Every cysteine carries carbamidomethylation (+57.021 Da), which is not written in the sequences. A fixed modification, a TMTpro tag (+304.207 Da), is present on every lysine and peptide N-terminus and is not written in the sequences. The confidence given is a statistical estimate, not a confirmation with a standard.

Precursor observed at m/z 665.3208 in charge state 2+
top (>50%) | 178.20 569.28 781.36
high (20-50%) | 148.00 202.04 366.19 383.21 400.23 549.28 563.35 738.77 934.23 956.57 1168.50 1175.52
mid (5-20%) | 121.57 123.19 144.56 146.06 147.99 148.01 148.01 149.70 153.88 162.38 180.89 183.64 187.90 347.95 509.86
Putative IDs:
* EDPDGEHAR [weak]
Precursor neutral mass: 1328.627 Da
Fragment matches:
366.19  y3-NH3
383.21  y3
549.28  b2
569.28  y5
781.36  y7

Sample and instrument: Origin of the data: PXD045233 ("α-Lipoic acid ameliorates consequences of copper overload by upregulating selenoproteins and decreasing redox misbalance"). The sample is from Mus musculus. The study tests whether alpha-lipoic acid (LA) mitigates copper overload in mouse 3T3-L1 preadipocytes lacking the copper transporter Atp7a, comparing it with the copper chelator bathocuproinedisulfonate (BCS). Wild type and Atp7a knockout cells were treated with or without LA or BCS for 10 days, and their proteomes were compared by TMT-labelled and DIA proteomics. Digested with trypsin. Frag. method: HCD.